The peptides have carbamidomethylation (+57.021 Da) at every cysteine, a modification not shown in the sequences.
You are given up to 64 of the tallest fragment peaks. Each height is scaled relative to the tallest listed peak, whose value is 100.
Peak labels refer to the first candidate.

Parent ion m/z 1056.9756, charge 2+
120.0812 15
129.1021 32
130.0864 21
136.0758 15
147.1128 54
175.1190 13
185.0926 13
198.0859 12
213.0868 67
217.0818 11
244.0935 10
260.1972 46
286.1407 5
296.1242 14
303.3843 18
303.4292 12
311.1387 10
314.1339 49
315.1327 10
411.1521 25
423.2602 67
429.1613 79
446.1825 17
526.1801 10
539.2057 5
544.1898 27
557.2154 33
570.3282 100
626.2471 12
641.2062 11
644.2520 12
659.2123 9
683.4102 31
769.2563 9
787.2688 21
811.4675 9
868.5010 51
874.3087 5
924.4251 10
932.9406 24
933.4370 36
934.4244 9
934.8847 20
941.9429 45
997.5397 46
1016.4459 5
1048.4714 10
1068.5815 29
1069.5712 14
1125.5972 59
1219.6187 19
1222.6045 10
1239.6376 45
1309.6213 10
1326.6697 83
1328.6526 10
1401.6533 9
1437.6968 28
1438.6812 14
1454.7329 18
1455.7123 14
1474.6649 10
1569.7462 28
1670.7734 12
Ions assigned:
y1+ +K: 147.1128
y2+ +L: 260.1972
y3+ +Y: 423.2602
y4+ +F: 570.3282
y5+ +I: 683.4102
y6+ +Q: 811.4675
y7+ +G: 868.5010
y8+ +E: 997.5397
y9+ +A: 1068.5815
y10+ +G: 1125.5972
y11+ +N: 1239.6376
y12+ +S: 1326.6697
y13+ +Q: 1454.7329
y14+ +D: 1569.7462
y15+ +T: 1670.7734
y17++ +PD: 941.9429
b5+: 544.1898
b6+ +D: 659.2123
b7+ +Q: 787.2688
b8+ +S: 874.3087
y1-H2O+: 129.1021
y1-NH3+: 130.0864
y11-NH3+: 1222.6045
y12-NH3+: 1309.6213
y13-NH3+: 1437.6968
y17-H2O++: 932.9406
y17-NH3++: 933.4370
b5-H2O+: 526.1801
b6-H2O+: 641.2062
b7-H2O+: 769.2563
precursor-NH3++: 1048.4714
internal DP-CO: 185.0926
internal DP: 213.0868
internal DT: 217.0818
internal DQ: 244.0935
internal PDT-H2O: 296.1242
internal FY: 311.1387
internal PDT: 314.1339
internal EGQ: 315.1327
internal DPDT: 429.1613
internal PDTDQS: 644.2520
imm(F): 120.0812
imm(Y): 136.0758
Top candidate: DDPDTDQSNGAEGQIFYLK 0.99
Modified residues: none
Formula: C90H133N23O36
Calculated mass: 2111.9284 Da
Error: +3.9 ppm
Intensity explained: 82%
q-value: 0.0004
Precursor neutral mass: 2111.937 Da
Specificity: one end was not made by the enzyme
Order taken from the database: P3-D4

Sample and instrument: Protein digestion was performed with trypsin. These are HCD spectra.